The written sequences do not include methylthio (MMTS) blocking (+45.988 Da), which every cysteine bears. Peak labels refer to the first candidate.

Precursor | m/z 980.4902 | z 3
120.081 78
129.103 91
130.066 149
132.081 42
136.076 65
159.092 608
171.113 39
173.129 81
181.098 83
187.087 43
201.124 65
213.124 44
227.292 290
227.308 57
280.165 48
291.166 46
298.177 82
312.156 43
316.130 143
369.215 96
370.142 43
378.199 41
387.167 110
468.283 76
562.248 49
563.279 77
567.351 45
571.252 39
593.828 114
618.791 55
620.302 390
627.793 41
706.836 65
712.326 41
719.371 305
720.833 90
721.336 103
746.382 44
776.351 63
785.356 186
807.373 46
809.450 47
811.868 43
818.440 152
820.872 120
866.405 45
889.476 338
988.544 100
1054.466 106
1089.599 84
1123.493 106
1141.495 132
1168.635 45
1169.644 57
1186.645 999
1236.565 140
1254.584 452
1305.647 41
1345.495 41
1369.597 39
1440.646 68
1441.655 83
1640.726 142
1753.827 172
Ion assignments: 291.166 y(3) +SGK, 378.199 y(4) +S, 563.279 y(6) +GQ, 620.302 y(7) +G, 719.371 y(8) +V, 818.440 y(9) +V, 889.476 y(10) +A, 988.544 y(11) +V, 1089.599 y(12) +T, 1186.645 y(13) +P, 593.828 y(13)++, 201.124 b(2) +TV, 866.405 b(9), 1054.466 b(11) +GM, 1141.495 b(12) +S, 571.252 b(12)++, 1254.584 b(13) +L, 627.793 b(13)++, 1440.646 b(14) +W, 720.833 b(14)++, 785.356 b(15)++ +E, 1640.726 b(16) +A, 820.872 b(16)++, 1753.827 b(17) +L, 129.103 y(1)-H2O, 1168.635 y(13)-H2O, 1123.493 b(12)-H2O, 562.248 b(12)-H2O++, 1236.565 b(13)-H2O, 618.791 b(13)-H2O++, 776.351 b(15)-H2O++, 811.868 b(16)-H2O++, 173.129 a(2), 171.113 int(LG), 280.165 int(PTV-H2O), 298.177 int(PTV), 316.130 int(WE), 369.215 int(PTVA), 387.167 int(WEA), 468.283 int(PTVAV), 567.351 int(PTVAVV), 159.092 imm W, 721.336 b(14)++ M+1, 1169.644 y(13)-H2O M+1, 1441.655 b(14) M+1
Interpretation: TVLGDHGGEGMSLWEALPTVAVVGGQSSGK
P(correct): 99%
Competing matches: nothing close
Modifications: none
Elemental formula: C127H203N35O43S
Theoretical neutral mass: 2938.4495 Da
Precursor mass error: -0.2 ppm
Intensity explained: 83%
Backbone bonds with an ion: 18 of 29
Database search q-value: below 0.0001
Protein: Phragmoplastin DRP1C (DRP1C, Q8LF21)
Protein positions: 19-48
Taxon: Arabidopsis thaliana
Peptide ends: one end was not made by the enzyme
Stretches of unproven order: T1-V2, L3-E9, G10-M11, G25-Q26, S28-K30

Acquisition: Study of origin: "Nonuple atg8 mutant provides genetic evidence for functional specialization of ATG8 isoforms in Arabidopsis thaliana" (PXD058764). Organism of origin: Arabidopsis thaliana. Sample details: strain: Col-0; material: seedlings, 7-day-old; extract: streptavidin pull-down of biotinylated proteins, on-bead trypsin digest. Proteolysis was carried out with trypsin. Measured on Orbitrap Exploris 480 (HCD).